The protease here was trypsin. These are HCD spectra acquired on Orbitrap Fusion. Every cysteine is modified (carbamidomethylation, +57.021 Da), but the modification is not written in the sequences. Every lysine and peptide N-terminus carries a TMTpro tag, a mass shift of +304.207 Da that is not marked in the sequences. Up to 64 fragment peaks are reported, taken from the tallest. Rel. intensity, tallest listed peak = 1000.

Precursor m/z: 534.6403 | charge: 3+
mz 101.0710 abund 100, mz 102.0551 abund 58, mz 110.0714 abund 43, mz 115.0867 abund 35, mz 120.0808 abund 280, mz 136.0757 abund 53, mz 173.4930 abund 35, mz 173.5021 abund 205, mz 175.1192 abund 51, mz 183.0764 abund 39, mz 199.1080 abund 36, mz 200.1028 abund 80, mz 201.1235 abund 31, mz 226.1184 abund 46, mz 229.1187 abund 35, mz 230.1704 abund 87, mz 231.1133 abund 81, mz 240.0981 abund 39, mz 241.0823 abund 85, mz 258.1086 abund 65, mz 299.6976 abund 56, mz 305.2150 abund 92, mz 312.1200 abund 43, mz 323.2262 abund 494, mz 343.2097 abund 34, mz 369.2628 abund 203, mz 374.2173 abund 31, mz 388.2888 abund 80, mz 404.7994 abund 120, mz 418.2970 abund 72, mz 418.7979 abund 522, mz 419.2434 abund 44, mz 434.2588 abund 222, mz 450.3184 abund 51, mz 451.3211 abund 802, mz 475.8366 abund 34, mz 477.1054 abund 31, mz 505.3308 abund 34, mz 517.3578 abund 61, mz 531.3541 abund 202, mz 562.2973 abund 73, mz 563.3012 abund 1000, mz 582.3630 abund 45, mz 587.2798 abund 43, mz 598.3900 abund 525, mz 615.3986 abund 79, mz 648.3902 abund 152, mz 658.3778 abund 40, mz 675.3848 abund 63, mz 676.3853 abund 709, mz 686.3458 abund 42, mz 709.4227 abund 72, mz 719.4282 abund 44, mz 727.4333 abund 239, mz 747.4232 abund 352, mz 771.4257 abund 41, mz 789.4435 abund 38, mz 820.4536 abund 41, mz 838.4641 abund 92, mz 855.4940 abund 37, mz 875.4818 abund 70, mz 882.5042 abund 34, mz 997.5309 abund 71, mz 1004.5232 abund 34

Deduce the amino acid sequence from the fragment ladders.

Precursor m/z 534.6403, charge 3+, neutral mass 1600.899 Da.

y ladder, starting at 19.018 for water plus a proton, read from the C-terminus:
y1 451.3211: +432.3033 = K(+304.21)
y2 598.3900: +147.0689 = F
y3 727.4333: +129.0433 = E
y4 855.4940: +128.0607 = Q
From the final y ion to the whole peptide (MH+): 746.41 = residues not identified by this step

b series, N-terminal end first, starting from the mass of a proton (1.007):
b1 434.2588: +433.2515 = tentatively E, after taking off the terminal +304.21
b2 563.3012: +129.0424 = E
b3 676.3853: +113.0841 = L/I
b4 747.4232: +71.0379 = A
b5 875.4818: +128.0586 = Q
b6 1004.5232: +129.0414 = E
Difference between MH+ less water and the last b ion: 579.37 = perhaps F + K(+304.21) (order unknown)

These steps get as far as [433.2515]ELAQEFK, leaving the gaps open. L = Leu or Ile.

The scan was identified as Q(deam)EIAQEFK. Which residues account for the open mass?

(tmtpro)-Q(deam) accounts for the 433.2515 gap (calc. 433.250).
Whole peptide: calculated 1600.896 Da, measured 1600.899.

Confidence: high
Fragment ions: 563.3012 = b2; 451.3211 = y1; 676.3853 = b3; 598.3900 = y2; 747.4232 = b4; 120.0808 = imm. F; 727.4333 = y3; 434.2588 = b1; 648.3902 = a3; 101.0710 = imm. Q; 305.2150 = intact tag; 838.4641 = y4-17; 200.1028 = internal AQ; 709.4227 = y3-18; 875.4818 = b5; 258.1086 = internal QE; 102.0551 = imm. E; 299.6976 = y2^2+; 419.2434 = y4-18^2+; 719.4282 = a4; 658.3778 = b3-18; 240.0981 = internal QE-18; 855.4940 = y4; 1004.5232 = b6